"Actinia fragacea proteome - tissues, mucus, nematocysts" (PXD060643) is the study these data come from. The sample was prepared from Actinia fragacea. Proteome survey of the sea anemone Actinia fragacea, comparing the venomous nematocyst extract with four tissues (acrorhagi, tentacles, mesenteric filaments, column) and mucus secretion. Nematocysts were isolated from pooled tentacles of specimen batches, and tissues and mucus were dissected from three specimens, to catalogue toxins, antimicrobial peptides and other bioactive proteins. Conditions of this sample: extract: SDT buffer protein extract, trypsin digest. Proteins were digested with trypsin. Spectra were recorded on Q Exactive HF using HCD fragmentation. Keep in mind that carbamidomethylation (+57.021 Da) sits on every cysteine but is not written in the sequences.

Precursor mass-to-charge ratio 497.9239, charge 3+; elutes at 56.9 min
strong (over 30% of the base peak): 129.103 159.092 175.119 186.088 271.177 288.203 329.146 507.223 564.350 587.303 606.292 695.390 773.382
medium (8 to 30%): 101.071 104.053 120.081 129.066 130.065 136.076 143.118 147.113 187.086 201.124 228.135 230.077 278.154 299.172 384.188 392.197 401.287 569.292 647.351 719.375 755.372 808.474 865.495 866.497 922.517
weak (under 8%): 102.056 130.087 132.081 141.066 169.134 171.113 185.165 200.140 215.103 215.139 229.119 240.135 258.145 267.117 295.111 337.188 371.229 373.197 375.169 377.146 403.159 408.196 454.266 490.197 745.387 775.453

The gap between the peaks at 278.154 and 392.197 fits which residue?
Gap of 114.043 observed, consistent with residue mass 114.043 for asparagine (N).

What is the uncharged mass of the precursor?
It comes to 1490.750 Da, via (m/z − 1.00728) × 3.

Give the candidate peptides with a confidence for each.
  KELTDWIVDNMK | 99%

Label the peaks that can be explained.
606.29 y5, 159.09 W immonium, 507.22 y4, 773.38 b6, 129.10 y1-H2O, 587.30 b5, 329.15 VDN internal, 392.20 y3, 104.05 M immonium, 719.38 y6, 147.11 y1, 278.15 y2, 569.29 b5-H2O, 755.37 b6-H2O, 240.14 b2-H2O, 371.23 b3, 454.27 b4-H2O, 745.39 a6, 130.09 y1-NH3, 258.15 b2, 375.17 y3-NH3, 490.20 y4-NH3, 102.06 E immonium, 403.16 TDW internal

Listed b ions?
b2, b3, b5 and b6.